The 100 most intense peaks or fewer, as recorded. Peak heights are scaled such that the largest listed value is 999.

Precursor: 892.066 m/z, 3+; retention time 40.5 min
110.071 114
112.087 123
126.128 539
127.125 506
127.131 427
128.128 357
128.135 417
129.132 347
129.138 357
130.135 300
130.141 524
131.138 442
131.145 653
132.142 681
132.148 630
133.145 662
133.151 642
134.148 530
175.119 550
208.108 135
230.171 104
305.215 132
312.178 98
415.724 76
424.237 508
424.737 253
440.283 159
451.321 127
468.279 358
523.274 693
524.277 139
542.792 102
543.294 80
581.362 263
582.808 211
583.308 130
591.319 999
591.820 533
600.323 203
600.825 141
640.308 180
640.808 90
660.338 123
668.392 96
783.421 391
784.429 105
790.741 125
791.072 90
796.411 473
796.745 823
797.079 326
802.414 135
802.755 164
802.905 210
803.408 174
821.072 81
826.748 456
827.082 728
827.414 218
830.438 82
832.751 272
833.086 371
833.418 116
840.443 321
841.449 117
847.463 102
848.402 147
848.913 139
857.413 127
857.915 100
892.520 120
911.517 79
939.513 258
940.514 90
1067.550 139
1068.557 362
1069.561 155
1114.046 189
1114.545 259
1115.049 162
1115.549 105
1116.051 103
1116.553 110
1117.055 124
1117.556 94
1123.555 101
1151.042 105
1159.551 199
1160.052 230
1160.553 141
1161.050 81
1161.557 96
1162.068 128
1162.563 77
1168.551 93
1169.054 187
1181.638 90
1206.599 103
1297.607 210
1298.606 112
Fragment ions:
y1+	175.119
y2+	312.178
y4+	523.274
y7+	847.463
y7++	424.237
y11++	640.308
b1+	468.279
b2+	581.362
b3+	668.392
b4+	783.421
b5+	840.443
b6+	939.513
b7+	1068.557
y7-NH3+	830.438
y7-NH3++	415.724
y10-H3PO4++	542.792
y11-H3PO4+	1181.638
y11-H3PO4++	591.319
b9-H3PO4+	1297.607
a1+	440.283
a6+	911.517
imm H	110.071
imm R-NH3	112.087
cleaved tag	305.215
reporter ion	126.128
reporter ion	127.125
reporter ion	127.131
reporter ion	128.128
reporter ion	128.135
reporter ion	129.132
reporter ion	129.138
reporter ion	130.135
reporter ion	130.141
reporter ion	131.138
reporter ion	131.145
reporter ion	132.142
reporter ion	132.148
reporter ion	133.145
reporter ion	133.151
reporter ion	134.148
y7++ M+1	424.737
y4+ M+1	524.277
y10-H3PO4++ M+1	543.294
y11-H3PO4++ M+1	591.820
y11++ M+1	640.808
b4+ M+1	784.429
b5+ M+1	841.449
b6+ M+1	940.514
b7+ M+1	1069.561
b9-H3PO4+ M+1	1298.606
Candidates:
1. (tmtpro)-YISDGVEC(cam)S(ph)PPAS(ph)PARPNHR | 99%
Formula: C101[13C]7H171N31[15N]2O40P2S; Calculated monoisotopic mass: 2673.1733 Da; Matched intensity: 63%; Organism: Homo sapiens; Order not shown by the fragments: C8-S9, P10-S13, P14-R16, P17-N18

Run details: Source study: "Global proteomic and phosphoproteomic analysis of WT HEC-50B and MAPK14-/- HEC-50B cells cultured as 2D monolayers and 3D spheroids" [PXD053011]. This one is from Homo sapiens. Peptides were generated by digestion with trypsin. Tandem mass spectra were obtained on Orbitrap Exploris 480 by means of HCD fragmentation.